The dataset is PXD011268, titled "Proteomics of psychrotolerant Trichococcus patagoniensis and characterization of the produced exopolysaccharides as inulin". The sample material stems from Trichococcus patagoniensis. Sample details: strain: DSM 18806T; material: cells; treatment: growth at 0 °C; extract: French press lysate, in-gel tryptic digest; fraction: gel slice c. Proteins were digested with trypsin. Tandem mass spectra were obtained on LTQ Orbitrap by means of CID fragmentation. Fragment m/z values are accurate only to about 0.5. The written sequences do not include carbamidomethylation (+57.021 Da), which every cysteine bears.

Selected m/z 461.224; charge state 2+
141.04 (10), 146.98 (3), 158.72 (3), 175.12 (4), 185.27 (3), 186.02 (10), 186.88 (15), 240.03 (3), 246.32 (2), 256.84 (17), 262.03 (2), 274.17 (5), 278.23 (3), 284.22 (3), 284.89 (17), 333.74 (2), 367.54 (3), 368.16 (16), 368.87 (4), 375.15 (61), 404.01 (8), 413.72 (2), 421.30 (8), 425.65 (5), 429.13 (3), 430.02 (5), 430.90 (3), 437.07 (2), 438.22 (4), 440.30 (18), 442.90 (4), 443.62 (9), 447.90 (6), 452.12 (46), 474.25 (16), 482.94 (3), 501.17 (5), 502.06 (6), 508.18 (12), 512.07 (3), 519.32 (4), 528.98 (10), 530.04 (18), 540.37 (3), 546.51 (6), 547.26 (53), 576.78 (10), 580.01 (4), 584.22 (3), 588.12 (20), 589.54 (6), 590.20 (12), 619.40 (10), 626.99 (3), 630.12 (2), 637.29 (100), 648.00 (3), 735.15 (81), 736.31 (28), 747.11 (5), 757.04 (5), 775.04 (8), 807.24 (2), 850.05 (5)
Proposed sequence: ADFNVPMK (90%)
PTMs: none
Molecular formula: C41H64N10O12S
Backbone bonds with an ion: 5 of 7
Observed mass: 920.433 Da
Identified fragments: {"146.98": "y1", "186.88": "b2", "368.16": "y6²⁺", "375.15": "y3", "430.02": "b4-H2O", "447.90": "b4", "452.12": "precursor-H2O²⁺", "474.25": "y4", "528.98": "b5-H2O", "530.04": "b5-NH3", "547.26": "b5", "588.12": "y5", "735.15": "y6", "736.31": "y6 iso1", "775.04": "b7"}